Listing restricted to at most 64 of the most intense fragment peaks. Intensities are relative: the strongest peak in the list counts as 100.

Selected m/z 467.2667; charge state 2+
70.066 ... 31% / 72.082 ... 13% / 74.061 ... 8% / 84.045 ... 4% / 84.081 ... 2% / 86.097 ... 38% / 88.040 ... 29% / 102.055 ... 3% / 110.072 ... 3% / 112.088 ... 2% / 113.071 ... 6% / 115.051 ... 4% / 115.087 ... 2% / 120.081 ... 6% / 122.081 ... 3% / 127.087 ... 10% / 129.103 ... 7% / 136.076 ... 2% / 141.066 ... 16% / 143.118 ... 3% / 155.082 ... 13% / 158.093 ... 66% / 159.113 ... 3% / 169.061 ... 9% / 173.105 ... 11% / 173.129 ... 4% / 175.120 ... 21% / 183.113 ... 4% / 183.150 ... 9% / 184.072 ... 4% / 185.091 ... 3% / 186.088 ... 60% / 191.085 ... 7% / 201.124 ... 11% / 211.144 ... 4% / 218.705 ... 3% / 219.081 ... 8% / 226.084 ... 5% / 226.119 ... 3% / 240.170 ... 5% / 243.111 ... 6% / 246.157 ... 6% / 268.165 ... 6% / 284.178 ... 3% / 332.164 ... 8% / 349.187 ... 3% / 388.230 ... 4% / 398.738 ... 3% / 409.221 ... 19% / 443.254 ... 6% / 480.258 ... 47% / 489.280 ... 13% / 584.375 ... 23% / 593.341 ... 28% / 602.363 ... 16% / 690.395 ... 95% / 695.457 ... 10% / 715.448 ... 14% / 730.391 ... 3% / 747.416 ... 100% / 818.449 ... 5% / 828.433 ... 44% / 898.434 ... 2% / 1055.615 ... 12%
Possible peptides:
  M(ox)ALLTAAAR - strong
PTMs: oxidation on M1; Theoretical neutral mass: 932.5113 Da; From protein: Citrate synthase, mitochondrial (CS, O75390); Organism: Homo sapiens; Stretches of unproven order: M1-A2
Fragment ions: 74.061 (T immonium), 86.097 (L/I immonium), 112.088 (R-NH3 immonium), 155.082 (b2-CH4SO), 158.093 (y1-NH3), 175.120 (y1), 191.085 (a2), 219.081 (b2), 246.157 (y2), 268.165 (b3-CH4SO), 332.164 (b3), 388.230 (y4), 489.280 (y5), 602.363 (y6), 715.448 (y7)
Apparently also in the isolation window: NAGPLAYAR (2+), giving 186.088 (b2), 243.111 (b3), 409.221 (y3), 480.258 (y4), 593.341 (y5), 690.395 (y6), 747.416 (y7), 818.449 (y8)

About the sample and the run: Source organism: Homo sapiens. Digestion enzyme: none used. Measurements were performed with orbitrap as the instrument.